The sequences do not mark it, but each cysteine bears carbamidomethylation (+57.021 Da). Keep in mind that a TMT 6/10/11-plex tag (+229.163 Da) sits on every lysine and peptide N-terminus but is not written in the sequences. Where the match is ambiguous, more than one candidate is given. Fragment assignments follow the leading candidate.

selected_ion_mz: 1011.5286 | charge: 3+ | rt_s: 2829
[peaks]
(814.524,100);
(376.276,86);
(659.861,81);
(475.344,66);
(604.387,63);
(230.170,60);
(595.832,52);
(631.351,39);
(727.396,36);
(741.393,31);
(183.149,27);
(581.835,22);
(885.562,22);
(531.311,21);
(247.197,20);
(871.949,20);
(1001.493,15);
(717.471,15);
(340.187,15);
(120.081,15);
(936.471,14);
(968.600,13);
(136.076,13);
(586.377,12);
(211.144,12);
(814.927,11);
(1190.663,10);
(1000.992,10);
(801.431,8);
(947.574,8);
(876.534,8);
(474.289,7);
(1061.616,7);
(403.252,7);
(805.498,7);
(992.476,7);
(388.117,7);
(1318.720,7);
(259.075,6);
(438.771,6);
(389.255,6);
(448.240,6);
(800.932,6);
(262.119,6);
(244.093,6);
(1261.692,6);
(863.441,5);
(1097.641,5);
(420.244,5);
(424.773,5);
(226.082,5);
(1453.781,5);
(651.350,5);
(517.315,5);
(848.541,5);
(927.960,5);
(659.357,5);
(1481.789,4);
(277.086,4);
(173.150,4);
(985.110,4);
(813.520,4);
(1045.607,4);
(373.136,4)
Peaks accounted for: 120.081 F immonium, 136.076 Y immonium, 183.149 internal PI-CO, 211.144 internal PI, 226.082 internal NE-H2O, 230.170 tag ion, 244.093 internal NE, 259.075 internal EM(ox)-H2O, 262.119 internal FN, 277.086 internal EM(ox), 340.187 internal PIE, 373.136 internal NEE, 376.276 y1, 403.252 b2^2, 420.244 a1, 438.771 b3^2, 448.240 b1, 474.289 b4^2, 475.344 y2, 531.311 b5^2, 586.377 y3-H2O, 595.832 b6^2, 604.387 y3, 631.351 b7^2, 651.350 b8-NH3^2, 659.861 b8^2, 717.471 y4, 741.393 b9^2, 805.498 b2, 814.524 y5, 814.927 b10^2, 848.541 a3, 863.441 b11-NH3^2, 871.949 b11^2, 876.534 b3, 885.562 y6, 927.960 b12-NH3^2, 936.471 b12^2, 947.574 b4, 968.600 y7-CH4SO, 992.476 b13-NH3^2, 1000.992 b13^2, 1001.493 b13^2 M+1, 1061.616 b5, 1097.641 y8-CH4SO, 1190.663 b6, 1261.692 b7, 1318.720 b8, 1453.781 a9, 1481.789 b9
Rank 1: W(diox)KAANEAGYFNEEM(ox)APIEVK [0.90]
Modified residues: dioxidation on W1 and oxidation on M14 | Precursor error: +2.3 ppm | Share of listed intensity explained: 88% | Bond coverage: 19 of 19 | Protein's organism: Mus musculus | Observed mass: 3031.564 Da | Order not shown by the fragments: none

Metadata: Taxonomy: Mus musculus. Sample conditions: strain: C57BL/6 background; material: tibialis anterior muscle; health: mixed: healthy and Duchenne muscular dystrophy models; time: 16 weeks of age; multiplexed genotypes: wild type, mdx, mdx52 (3 mice each); fraction: IEF fraction 55. Digestion was done with trypsin. Instrument: Q Exactive (fragmentation by HCD).